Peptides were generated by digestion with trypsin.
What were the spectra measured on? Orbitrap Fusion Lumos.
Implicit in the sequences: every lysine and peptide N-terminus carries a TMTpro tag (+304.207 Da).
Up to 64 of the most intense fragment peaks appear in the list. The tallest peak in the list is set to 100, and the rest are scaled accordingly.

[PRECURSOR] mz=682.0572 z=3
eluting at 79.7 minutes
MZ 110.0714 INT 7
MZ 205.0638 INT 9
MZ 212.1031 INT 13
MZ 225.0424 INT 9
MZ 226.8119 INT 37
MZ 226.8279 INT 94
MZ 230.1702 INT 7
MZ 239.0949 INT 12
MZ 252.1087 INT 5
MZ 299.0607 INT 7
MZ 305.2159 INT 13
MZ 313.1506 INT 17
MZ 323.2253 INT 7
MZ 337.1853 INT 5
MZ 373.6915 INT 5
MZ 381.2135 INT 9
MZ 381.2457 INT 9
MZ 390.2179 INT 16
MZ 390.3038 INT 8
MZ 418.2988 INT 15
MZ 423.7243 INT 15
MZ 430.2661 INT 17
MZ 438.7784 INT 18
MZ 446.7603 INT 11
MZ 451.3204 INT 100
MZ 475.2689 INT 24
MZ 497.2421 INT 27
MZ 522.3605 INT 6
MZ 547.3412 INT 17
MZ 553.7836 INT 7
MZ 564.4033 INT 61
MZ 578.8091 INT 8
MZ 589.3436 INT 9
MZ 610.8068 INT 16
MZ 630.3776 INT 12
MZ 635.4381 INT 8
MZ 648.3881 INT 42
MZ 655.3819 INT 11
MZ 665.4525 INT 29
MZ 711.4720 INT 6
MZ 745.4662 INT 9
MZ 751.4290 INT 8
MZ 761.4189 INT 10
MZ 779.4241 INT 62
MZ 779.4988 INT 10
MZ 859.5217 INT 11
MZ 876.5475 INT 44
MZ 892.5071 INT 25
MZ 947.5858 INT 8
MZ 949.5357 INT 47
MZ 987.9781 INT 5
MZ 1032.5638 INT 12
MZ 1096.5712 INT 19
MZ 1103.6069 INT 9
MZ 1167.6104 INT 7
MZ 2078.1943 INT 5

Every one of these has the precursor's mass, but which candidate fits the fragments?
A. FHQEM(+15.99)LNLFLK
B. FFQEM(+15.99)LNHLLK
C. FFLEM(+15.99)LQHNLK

Candidate A: FHQEM(+15.99)LNLFLK. Matching the b and y ions to the spectrum gives 8 for A, 2 for B and 2 for C.

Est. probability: 95%
Annotation: 451.32 [y1], 564.40 [y2], 711.47 [y3], 589.34 [b2], 423.72 [b4^2], 497.24 [b5^2], 553.78 [b6^2], 610.81 [b7^2], 655.38 [y8-H2O^2], 110.07 [immonium H], 305.22 [intact tag]
Further peaks fit a co-eluting peptide: IETMLGM(+15.99)APNTLK, charge 3, m/z 681.72; its peaks: 547.34 [b2], 648.39 [b3], 665.45 [y3], 779.42 [b4], 779.50 [y4], 876.55 [y5], 892.51 [b5], 947.59 [y6], 949.54 [b6], 1096.57 [b7], 1167.61 [b8]